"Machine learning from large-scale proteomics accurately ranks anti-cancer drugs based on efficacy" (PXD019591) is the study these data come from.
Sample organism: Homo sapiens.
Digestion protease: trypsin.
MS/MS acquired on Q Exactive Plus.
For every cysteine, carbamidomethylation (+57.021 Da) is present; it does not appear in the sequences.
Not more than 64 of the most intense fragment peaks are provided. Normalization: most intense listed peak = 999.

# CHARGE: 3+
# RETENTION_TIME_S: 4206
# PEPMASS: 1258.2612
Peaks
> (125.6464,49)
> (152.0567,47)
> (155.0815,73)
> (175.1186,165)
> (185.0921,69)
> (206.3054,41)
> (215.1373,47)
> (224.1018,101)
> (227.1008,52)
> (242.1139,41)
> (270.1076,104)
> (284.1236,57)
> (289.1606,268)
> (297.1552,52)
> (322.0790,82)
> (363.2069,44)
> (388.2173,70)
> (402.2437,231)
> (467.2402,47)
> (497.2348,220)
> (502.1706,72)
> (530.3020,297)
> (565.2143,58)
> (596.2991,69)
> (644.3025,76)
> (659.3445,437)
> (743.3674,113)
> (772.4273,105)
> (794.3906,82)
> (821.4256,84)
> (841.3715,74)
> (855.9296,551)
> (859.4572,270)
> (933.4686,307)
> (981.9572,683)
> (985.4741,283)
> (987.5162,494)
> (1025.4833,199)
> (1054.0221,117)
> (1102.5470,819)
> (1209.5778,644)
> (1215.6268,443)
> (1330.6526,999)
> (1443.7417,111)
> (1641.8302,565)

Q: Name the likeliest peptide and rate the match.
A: FPGDQVVNGAGPELSTGPSPGS[Phospho]PTLDIDQSIEQLNR (good, 95%)

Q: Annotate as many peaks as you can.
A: y1 (175.12) | y2 (289.16) | y3 (402.24) | y4 (530.30) | y5 (659.34) | y6 (772.43) | y7 (859.46) | y8 (987.52) | y9 (1102.55) | y10 (1215.63) | y11 (1330.65) | y12 (1443.74) | y14 (1641.83) | y14²⁺ (821.43) | y17²⁺ (981.96) | y18²⁺ (1025.48) | b6 (644.30) | b7 (743.37) | b10 (985.47) | y15-H3PO4²⁺ (855.93) | int(PG) (155.08) | int(PS) (185.09) | int(TL) (215.14) | int(GPS-H2O) (224.10) | int(PE) (227.10) | int(GPS) (242.11) | int(PGD) (270.11) | int(GPE) (284.12) | int(PGS[Phospho]) (322.08) | int(PGDQV) (497.23) | int(PGDQVV) (596.30)

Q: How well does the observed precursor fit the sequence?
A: The calculated m/z equals 1258.2616; accordingly, the error equals -0.3 ppm.

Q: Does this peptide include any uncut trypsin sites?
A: Missed cleavages: none.

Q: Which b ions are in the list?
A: b6, b7 and b10.

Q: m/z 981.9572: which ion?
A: m/z 981.9572 is assigned as y17²⁺, that is, the last 17 residues (PGSPTLDIDQSIEQLNR), charge 2+.